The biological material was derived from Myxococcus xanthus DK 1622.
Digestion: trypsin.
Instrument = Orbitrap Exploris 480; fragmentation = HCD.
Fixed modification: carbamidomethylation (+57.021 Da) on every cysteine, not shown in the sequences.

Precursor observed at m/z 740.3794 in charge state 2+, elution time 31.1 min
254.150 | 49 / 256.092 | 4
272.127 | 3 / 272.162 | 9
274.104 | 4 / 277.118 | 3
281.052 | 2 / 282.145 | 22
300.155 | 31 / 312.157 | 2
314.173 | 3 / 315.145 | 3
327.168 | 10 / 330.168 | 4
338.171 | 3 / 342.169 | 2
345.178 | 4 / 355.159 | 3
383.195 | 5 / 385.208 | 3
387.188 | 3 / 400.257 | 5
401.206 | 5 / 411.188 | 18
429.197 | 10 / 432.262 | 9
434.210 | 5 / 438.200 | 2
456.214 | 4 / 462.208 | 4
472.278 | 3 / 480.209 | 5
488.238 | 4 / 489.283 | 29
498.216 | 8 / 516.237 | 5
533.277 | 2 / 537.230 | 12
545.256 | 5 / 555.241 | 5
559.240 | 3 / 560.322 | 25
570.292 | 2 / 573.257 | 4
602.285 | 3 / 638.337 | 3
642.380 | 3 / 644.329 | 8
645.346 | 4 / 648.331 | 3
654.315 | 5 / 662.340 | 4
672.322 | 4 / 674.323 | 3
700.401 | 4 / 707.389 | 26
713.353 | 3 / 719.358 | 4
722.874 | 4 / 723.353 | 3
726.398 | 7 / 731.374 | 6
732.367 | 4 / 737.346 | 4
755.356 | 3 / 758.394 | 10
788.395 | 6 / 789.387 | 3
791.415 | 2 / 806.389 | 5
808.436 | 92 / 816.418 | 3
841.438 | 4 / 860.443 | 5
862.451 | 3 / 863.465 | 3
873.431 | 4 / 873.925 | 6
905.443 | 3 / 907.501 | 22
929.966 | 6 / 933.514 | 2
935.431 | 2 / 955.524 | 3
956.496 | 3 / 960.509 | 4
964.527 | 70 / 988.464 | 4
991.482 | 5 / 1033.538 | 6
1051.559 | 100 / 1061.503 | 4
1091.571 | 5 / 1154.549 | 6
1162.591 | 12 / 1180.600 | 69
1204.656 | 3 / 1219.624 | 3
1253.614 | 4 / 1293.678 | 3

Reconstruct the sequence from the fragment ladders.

Precursor m/z = 740.3794, charge = 2+, neutral mass = 1478.744 Da.

y series | from C-terminus | start H2O + H+ (19.018):
y? 432.262: +413.244 = a gap that this step does not resolve
y? 489.283: +57.021 = G
y? 560.322: +71.039 = A
y? 707.389: +147.067 = F
y? 808.436: +101.047 = T
y? 907.501: +99.065 = V
y? 964.527: +57.026 = G
y? 1051.559: +87.032 = S
y? 1180.600: +129.041 = E
y? 1293.678: +113.078 = L/I
Remaining mass between the last y ion and MH+: 186.07 = a gap (could be W, or A + D, or E + G, in either order)

b ladder, starting at 1.007 for a proton, read from the N-terminus:
b? 300.155: +299.148 = a gap (could be L/I + W, in either order)
b? 429.197: +129.042 = E
b? 516.237: +87.040 = S
b? 573.257: +57.020 = G
b? 672.322: +99.065 = V
b? 991.482: +319.160 = a gap (could be R + Y, in either order)

These steps get as far as [gap 186.07]LESGVTFAG[gap 413.244], leaving the gaps open. L is written for L/I.

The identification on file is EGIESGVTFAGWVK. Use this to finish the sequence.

EG weighs 186.064, for the gap of 186.07.
WVK weighs 413.243, for the gap of 413.244.
The whole peptide comes to 1478.741 Da, against 1478.744 measured.

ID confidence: firm
Ions assigned: 256.09 -> int(ESG-18), 272.16 -> a3, 274.10 -> int(ESG), 282.15 -> b3-18, 300.16 -> b3, 312.16 -> int(IES-18), 315.15 -> int(AGW), 330.17 -> int(IES), 345.18 -> int(SGVT), 387.19 -> int(GIES), 401.21 -> a4, 411.19 -> b4-18, 429.20 -> b4, 432.26 -> y3, 488.24 -> a5, 489.28 -> y4, 498.22 -> b5-18, 516.24 -> b5, 545.26 -> a6, 555.24 -> b6-18, 560.32 -> y5, 573.26 -> b6, 638.34 -> y12-18(2+), 644.33 -> a7, 654.32 -> b7-18, 672.32 -> b7, 707.39 -> y6, 731.37 -> p-18(2+), 755.36 -> b8-18, 791.42 -> y7-17, 808.44 -> y7, 907.50 -> y8, 964.53 -> y9, 991.48 -> b10, 1033.54 -> y10-18, 1051.56 -> y10, 1162.59 -> y11-18, 1180.60 -> y11, 1293.68 -> y12